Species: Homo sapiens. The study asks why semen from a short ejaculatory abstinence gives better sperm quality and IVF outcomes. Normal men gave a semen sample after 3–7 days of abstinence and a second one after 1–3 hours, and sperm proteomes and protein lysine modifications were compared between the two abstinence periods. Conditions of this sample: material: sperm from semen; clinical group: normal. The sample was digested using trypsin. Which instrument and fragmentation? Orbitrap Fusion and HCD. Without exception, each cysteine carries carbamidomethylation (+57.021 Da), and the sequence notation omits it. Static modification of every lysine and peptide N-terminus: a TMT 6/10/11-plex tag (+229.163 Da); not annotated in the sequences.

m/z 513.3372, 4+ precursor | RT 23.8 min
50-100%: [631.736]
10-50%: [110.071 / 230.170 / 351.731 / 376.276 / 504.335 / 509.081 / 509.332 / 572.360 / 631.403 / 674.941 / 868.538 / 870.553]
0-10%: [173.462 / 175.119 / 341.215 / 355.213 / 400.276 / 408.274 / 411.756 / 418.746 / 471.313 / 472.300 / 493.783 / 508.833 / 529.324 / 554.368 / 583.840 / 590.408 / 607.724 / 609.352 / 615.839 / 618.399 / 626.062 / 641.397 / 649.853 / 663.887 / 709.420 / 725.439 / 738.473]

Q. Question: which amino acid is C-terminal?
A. Lysine (K)

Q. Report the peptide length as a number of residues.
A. The peptide is 9 residues long.

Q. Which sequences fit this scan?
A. KDLQNFLKK
Confidence: 99%

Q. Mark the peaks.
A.
  230.170 cleaved tag
  351.731 b2^2+
  376.276 y1
  408.274 b3^2+
  472.300 b4^2+
  508.833 p-H2O^4+
  509.081 p-NH3^4+
  509.332 p-NH3^4+ isotope
  529.324 b5^2+
  554.368 y5^2+
  618.399 y6^2+
  674.941 y7^2+

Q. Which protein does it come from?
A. Protein S100-A9 (S100A9, P06702), residues 43 to 51.

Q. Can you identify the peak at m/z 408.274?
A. That's b3^2+ at m/z 408.274, in other words the first 3 residues (KDL), charge 2+.

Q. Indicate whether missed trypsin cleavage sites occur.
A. 2 (after K1 and K8).